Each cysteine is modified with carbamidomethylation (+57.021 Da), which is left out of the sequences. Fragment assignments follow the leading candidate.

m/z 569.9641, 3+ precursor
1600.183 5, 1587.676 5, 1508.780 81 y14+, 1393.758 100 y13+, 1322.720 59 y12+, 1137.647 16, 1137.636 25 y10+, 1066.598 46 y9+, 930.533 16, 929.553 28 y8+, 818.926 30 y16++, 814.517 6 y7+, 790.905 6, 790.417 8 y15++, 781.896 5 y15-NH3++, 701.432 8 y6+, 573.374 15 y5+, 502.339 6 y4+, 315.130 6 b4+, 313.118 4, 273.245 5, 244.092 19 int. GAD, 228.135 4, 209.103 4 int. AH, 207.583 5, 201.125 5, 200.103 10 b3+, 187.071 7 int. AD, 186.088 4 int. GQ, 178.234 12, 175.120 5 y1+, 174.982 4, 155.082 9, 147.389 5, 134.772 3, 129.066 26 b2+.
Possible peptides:
#1 AGADAGQAHDLQATLLR	99%
Modified residues: none | Elemental formula: C71H118N24O25 | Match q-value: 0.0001 | Neutral mass: 1706.870 Da | Order taken from the database: G6-Q7, T14-L16

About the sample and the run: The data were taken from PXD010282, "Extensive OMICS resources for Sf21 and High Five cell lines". Species in the dataset: Spodoptera frugiperda and Trichoplusia ni. Conditions of this sample: strain: High Five; material: cells; extract: tryptic peptides, high pH reversed-phase prefractionated; method: MaxQuant Andromeda peak list, HCD FTMS. The sample was digested using trypsin. Fragments with a clear isotope pattern were recalculated as singly charged ions.